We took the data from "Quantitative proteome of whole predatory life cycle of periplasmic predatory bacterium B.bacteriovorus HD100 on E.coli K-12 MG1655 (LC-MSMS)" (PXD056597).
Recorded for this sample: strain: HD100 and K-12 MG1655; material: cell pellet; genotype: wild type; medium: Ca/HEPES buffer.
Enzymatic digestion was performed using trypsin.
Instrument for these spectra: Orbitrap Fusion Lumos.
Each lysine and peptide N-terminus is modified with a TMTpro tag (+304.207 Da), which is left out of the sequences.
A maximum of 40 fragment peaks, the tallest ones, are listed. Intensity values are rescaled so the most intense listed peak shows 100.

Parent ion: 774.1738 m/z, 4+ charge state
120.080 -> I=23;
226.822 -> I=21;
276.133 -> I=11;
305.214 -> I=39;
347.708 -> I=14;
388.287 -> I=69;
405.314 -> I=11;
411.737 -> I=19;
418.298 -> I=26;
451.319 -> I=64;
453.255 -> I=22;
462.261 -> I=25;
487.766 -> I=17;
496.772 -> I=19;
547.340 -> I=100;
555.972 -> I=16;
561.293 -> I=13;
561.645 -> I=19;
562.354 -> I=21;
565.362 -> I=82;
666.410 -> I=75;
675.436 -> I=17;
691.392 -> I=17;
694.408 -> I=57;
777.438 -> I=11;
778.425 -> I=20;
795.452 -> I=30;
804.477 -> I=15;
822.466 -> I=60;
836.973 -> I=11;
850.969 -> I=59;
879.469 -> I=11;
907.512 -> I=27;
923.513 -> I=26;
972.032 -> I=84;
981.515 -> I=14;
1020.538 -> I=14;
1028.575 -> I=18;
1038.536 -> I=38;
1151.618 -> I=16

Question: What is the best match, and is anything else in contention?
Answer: LEFQTSEEKLEIGGEETNK
Confidence in the match: 0.99

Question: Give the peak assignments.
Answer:
547.34,b2
972.03,b11++
565.36,y2
666.41,y3
451.32,y1
822.47,b4
850.97,b9++
694.41,b3
305.21,intact tag
1038.54,y7
795.45,y4
907.51,b10++
923.51,b5
418.30,b1
120.08,immonium F
562.35,internal EK
778.43,y4-NH3
1028.58,b12++
675.44,internal EKL
691.39,internal EEK
1151.62,y8
804.48,internal EEKL
981.52,y6
777.44,y4-H2O
276.13,internal FQ

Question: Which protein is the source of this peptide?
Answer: Porin (Bd0459, Q6MQK7), residues 275 to 293.

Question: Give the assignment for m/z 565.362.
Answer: m/z 565.362 is labelled y2, which refers to the last 2 residues (NK), charge 1+.

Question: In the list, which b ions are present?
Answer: b1, b2, b3, b4, b5, b9, b10, b11 and b12.

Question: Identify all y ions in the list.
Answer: y1, y2, y3, y4, y6, y7 and y8.